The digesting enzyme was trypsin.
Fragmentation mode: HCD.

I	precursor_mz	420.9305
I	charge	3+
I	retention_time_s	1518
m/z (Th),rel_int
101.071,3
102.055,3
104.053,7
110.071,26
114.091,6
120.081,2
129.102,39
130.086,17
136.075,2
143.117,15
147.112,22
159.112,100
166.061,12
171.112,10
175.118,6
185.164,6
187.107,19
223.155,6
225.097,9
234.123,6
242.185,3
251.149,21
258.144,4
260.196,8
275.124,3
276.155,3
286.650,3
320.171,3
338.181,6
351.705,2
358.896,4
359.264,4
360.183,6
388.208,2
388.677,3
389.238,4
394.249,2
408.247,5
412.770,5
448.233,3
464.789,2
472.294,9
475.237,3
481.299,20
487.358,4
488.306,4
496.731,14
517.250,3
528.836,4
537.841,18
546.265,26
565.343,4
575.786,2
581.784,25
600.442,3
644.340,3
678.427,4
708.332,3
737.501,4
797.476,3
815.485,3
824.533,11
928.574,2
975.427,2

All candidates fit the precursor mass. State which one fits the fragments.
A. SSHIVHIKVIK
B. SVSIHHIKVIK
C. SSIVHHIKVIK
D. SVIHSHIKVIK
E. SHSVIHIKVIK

The answer is D, SVIHSHIKVIK. b and y ions with a match: 6 for A, 8 for B, 6 for C, 11 for D and 7 for E.

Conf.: 99%
Peaks accounted for:
m/z 159.112: a2
m/z 129.102: y1-H2O
m/z 110.071: imm. H
m/z 147.112: y1
m/z 481.299: y8^2
m/z 187.107: b2
m/z 537.841: y9^2
m/z 130.086: y1-NH3
m/z 824.533: y7
m/z 225.097: internal-HS
m/z 472.294: y8-H2O^2
m/z 260.196: y2
m/z 338.181: internal-IHS
m/z 412.770: y7^2
m/z 487.358: y4
m/z 737.501: y6
m/z 358.896: y9^3
m/z 528.836: y9-H2O^2
m/z 359.264: y3
m/z 242.185: y2-H2O
m/z 600.442: y5
m/z 475.237: internal-IHSH
m/z 320.171: internal-IHS-H2O
Probably mixed in: IHHEMQVLEK (3+), giving b2 251.149, y2 276.155, b3 388.208, y3 389.238, y4 488.306, b4 517.250